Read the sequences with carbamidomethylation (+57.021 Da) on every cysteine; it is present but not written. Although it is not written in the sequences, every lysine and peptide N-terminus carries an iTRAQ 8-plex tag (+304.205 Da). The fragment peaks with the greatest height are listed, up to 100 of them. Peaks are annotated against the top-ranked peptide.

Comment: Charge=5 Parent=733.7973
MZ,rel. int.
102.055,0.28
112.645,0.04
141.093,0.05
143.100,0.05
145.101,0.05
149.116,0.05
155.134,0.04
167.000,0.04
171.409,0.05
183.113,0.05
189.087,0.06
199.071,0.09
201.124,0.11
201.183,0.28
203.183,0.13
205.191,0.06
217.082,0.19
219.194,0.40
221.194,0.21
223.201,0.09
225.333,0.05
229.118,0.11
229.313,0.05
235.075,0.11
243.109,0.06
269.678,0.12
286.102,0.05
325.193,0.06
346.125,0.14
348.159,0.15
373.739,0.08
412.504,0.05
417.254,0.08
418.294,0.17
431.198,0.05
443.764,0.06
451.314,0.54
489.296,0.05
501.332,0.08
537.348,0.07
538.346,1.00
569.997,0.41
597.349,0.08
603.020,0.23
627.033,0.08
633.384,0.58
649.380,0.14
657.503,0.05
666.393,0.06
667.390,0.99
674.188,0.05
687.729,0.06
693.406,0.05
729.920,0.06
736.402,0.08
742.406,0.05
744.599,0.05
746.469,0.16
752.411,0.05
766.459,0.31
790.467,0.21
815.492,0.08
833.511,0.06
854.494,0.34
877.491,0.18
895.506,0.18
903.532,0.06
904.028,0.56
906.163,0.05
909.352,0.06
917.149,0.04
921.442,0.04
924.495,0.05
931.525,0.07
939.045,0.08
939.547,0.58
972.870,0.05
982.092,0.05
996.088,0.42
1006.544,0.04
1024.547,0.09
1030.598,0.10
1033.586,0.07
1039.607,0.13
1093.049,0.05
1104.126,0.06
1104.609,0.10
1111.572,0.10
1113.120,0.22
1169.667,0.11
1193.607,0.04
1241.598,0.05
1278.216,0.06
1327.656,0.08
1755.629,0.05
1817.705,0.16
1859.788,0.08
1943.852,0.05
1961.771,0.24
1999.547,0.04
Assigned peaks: y1 at 451.314; y2 at 538.346; y2^2 at 269.678; y3 at 667.390; y4 at 766.459; y5 at 895.506; y6 at 1024.547; y7 at 1111.572; y9 at 1327.656; b1 at 418.294; b3 at 633.384; b4 at 746.469; b5 at 833.511; b7 at 1033.586; b9^2 at 790.467; b10^2 at 854.494; b11^2 at 904.028; b12^2 at 939.547; b13^2 at 996.088; b14^2 at 1039.607; b15^2 at 1113.120; b16^2 at 1169.667; y3-18 at 649.380; y3-18^2 at 325.193; y5-18 at 877.491; y6-18 at 1006.544; y14-17^2 at 921.442; b2-18 at 501.332; b5-18 at 815.492; b14-18^2 at 1030.598; b15-18^2 at 1104.126; b15-17^2 at 1104.609; IS-18 internal at 183.113; SE-28 internal at 189.087; SE-18 internal at 199.071; IS internal at 201.124; SE internal at 217.082; EV internal at 229.118; SM(+15.99) internal at 235.075; NQ internal at 243.109; ESE internal at 346.125; LSM(+15.99) internal at 348.159; immonium E at 102.055
Best match: ITNISAEKNQVALSM(+15.99)LSESEEVESK, confident, 99%
Matched intensity: 66% | Cleavages seen: 20 of 24 | Order taken from the database: T2-N3, A6-E7, K8-N9, S17-E18

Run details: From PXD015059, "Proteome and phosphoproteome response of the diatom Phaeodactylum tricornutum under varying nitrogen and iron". The sample is from Phaeodactylum tricornutum. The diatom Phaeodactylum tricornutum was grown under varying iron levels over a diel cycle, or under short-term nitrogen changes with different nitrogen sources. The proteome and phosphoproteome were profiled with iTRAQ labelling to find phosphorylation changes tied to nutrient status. Recorded for this sample: material: cells; fraction: fraction 1. The data come from LTQ Orbitrap Velos.